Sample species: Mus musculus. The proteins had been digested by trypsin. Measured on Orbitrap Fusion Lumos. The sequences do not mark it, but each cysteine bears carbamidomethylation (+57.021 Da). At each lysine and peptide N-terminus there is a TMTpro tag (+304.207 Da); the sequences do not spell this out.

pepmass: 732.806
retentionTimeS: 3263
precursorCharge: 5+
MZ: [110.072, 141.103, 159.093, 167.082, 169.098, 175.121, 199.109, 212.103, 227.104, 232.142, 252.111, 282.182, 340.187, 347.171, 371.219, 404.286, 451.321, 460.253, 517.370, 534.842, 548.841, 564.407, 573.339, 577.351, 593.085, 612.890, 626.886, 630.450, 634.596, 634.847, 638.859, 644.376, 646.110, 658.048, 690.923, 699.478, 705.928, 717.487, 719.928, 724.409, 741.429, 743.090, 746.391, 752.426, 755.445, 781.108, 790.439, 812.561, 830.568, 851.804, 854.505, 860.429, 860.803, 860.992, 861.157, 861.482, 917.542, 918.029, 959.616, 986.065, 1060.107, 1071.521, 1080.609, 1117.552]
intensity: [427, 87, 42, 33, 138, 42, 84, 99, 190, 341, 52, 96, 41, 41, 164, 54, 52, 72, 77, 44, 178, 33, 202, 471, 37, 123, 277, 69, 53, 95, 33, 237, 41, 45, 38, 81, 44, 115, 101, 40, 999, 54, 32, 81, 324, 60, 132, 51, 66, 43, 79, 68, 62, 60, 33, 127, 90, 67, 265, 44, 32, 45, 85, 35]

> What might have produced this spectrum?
{"VLLSLEHGVWAPNLHFHNPNPEIPALLDGR": "99%"}

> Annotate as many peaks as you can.
175.121 -> y1, 232.142 -> y2, 347.171 -> y3, 460.253 -> y4, 573.339 -> y5, 644.376 -> y6, 741.429 -> y7, 371.219 -> y7^2, 854.505 -> y8, 1080.609 -> y10, 404.286 -> b1, 517.370 -> b2, 630.450 -> b3, 717.487 -> b4, 830.568 -> b5, 959.616 -> b6, 548.841 -> b7^2, 577.351 -> b8^2, 626.886 -> b9^2, 719.928 -> b10^2, 755.445 -> b11^2, 860.992 -> b13^2, 917.542 -> b14^2, 986.065 -> b15^2, 752.426 -> b17^3, 790.439 -> b18^3, 860.803 -> b20^3, 724.409 -> y7-17, 699.478 -> b4-18, 812.561 -> b5-18, 141.103 -> internal-AP-28, 169.098 -> internal-AP, 199.109 -> internal-PE-28, 212.103 -> internal-PN, 227.104 -> internal-PE, 252.111 -> internal-HN, 282.182 -> internal-IPA, 340.187 -> internal-PEI, 110.072 -> immonium H, 159.093 -> immonium W

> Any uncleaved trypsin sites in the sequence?
No.

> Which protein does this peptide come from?
Fatty acid synthase (Fasn, P19096), residues 344 to 373.

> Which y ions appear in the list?
y1, y2, y3, y4, y5, y6, y7, y8 and y10.

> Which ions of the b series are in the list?
b1, b2, b3, b4, b5, b6, b7, b8, b9, b10, b11, b13, b14, b15, b17, b18 and b20.